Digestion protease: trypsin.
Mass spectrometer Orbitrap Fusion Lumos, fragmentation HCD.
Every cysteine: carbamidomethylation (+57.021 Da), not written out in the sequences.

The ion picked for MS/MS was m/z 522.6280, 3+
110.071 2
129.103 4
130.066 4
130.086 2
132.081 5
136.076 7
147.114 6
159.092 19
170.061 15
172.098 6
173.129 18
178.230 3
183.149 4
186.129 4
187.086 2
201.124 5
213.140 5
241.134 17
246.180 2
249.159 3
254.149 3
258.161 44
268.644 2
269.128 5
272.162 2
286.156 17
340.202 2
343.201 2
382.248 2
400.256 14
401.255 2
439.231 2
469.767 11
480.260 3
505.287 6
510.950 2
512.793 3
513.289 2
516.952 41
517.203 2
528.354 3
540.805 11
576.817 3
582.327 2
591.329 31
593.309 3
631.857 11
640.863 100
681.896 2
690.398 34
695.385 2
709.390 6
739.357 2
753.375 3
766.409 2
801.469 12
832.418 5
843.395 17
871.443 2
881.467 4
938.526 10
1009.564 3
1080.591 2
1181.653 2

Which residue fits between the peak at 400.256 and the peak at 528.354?
The interval measures 128.098 and matches lysine (K), residue mass 128.095.

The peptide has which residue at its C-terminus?
Lysine [K].

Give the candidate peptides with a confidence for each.
WVVTAAHCIKPGVK
Confidence: confident, 99%

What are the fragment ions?
147.11 (y1), 246.18 (y2), 400.26 (y4), 528.35 (y5), 801.47 (y7), 938.53 (y8), 469.77 (y8^2+), 1009.56 (y9), 505.29 (y9^2+), 540.81 (y10^2+), 1181.65 (y11), 591.33 (y11^2+), 640.86 (y12^2+), 690.40 (y13^2+), 286.16 (b2), 129.10 (y1-H2O), 130.09 (y1-NH3), 382.25 (y4-H2O), 582.33 (y11-H2O^2+), 631.86 (y12-H2O^2+), 258.16 (a2), 516.95 (prec-NH3^3+), 173.13 (internal-VT-CO), 201.12 (internal-VT), 254.15 (internal-PGV), 272.16 (internal-VTA), 343.20 (internal-VTAA), 110.07 (Imm-H), 159.09 (Imm-W)

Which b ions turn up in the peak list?
b2.

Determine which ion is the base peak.
m/z 640.863 is due to y12^2+, that is, the last 12 residues (VTAAHCIKPGVK), charge 2+.

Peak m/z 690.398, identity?
Ion: y13^2+. m/z: 690.398. Corresponds to the last 13 residues (VVTAAHCIKPGVK), charge 2+.

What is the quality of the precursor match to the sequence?
From the calculated m/z, 522.6255, an error of +4.7 ppm follows.